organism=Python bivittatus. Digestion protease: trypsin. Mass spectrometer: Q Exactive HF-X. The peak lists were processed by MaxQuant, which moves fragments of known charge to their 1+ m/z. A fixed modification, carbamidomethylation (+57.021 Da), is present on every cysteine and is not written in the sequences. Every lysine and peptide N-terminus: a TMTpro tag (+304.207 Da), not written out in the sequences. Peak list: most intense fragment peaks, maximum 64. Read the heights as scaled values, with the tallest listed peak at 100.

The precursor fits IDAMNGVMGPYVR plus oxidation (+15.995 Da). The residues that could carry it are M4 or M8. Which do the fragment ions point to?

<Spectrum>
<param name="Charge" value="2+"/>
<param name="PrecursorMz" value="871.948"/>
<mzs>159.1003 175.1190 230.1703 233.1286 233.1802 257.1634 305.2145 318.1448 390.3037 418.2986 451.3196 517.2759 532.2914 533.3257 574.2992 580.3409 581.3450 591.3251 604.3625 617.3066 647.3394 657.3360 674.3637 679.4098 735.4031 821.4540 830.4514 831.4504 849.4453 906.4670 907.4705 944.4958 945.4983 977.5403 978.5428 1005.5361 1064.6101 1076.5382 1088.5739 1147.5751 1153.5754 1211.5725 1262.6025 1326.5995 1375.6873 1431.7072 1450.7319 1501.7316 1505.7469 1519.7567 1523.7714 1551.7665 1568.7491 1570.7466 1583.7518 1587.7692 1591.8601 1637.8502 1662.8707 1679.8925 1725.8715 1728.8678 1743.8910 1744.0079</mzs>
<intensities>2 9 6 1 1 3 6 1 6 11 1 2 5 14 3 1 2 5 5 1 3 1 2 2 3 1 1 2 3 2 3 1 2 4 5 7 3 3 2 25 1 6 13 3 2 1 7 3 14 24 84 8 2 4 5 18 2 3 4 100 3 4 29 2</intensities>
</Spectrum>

Supporting ion data: b4 at 735.4031, b5 at 849.4453 and b7 at 1005.5361. Fit: M8, not M4. The modification resides on M8; written in full, IDAMNGVM(ox)GPYVR.

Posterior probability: 99%
Explained peaks:
175.1190 y1
591.3251 y5
418.2986 b1
533.3257 b2
604.3625 b3
735.4031 b4
849.4453 b5
906.4670 b6
1005.5361 b7
257.1634 y2-NH3
517.2759 y4-NH3
574.2992 y5-NH3
674.3637 y6-CH4SO
830.4514 y8-CH4SO
944.4958 y9-CH4SO
1088.5739 b8-CH4SO
390.3037 a1
821.4540 a5
977.5403 a7
305.2145 cleaved tag